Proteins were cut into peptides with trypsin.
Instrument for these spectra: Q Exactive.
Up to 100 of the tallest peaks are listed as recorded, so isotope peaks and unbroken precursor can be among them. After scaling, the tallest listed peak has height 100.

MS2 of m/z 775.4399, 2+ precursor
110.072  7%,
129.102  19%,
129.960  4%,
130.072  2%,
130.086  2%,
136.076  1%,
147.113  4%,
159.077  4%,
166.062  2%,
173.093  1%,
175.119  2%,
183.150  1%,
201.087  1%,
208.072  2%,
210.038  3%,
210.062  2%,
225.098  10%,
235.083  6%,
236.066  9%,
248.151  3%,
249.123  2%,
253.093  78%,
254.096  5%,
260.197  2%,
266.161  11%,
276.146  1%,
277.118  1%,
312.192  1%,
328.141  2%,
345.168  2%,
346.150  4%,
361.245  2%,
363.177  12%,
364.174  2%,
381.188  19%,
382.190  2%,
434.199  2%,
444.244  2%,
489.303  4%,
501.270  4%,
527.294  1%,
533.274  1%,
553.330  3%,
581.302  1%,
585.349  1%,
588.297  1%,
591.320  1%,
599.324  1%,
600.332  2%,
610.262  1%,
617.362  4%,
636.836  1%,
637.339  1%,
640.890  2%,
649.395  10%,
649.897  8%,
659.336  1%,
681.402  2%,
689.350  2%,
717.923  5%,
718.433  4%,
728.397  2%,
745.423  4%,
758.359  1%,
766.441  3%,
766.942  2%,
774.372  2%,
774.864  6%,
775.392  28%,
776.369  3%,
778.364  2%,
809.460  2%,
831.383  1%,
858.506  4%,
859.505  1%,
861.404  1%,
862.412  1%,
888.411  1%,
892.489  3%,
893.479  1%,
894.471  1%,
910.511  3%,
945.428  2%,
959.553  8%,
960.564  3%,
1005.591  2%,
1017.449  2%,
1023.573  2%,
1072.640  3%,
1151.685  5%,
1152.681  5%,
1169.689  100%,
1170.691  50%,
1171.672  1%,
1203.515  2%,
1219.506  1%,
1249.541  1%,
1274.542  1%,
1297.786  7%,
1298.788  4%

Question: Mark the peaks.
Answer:
mz,ion
110.072,imm H
129.102,y1-H2O
130.086,y1-NH3
147.113,y1
173.093,internal AT
225.098,a2
235.083,b2-H2O
253.093,b2
254.096,b2+i
260.197,y2
266.161,internal HK
312.192,internal PIT
361.245,y3
363.177,b3-H2O
381.188,b3
382.190,b3+i
489.303,y5
585.349,y11^2
591.320,b5
600.332,y6-NH3
617.362,y6
636.836,b12-H2O^2
637.339,b12-H2O^2+i
649.395,y12^2
649.897,y12^2+i
717.923,y13^2
728.397,y7-NH3
745.423,y7
766.441,parent-H2O^2
766.942,parent-H2O^2+i
858.506,y8
859.505,y8+i
959.553,y9
960.564,y9+i
1072.640,y10
1151.685,y11-H2O
1152.681,y11-H2O+i
1169.689,y11
1170.691,y11+i
1297.786,y12
1298.788,y12+i

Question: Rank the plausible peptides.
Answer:
  DHKPITLQQGATLK (confidence 99%)

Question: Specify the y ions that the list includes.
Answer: y1, y2, y3, y5, y6, y7, y8, y9, y10, y11, y12 and y13.

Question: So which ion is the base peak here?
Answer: m/z 1169.689 is identified as y11, representing the last 11 residues (PITLQQGATLK), charge 1+.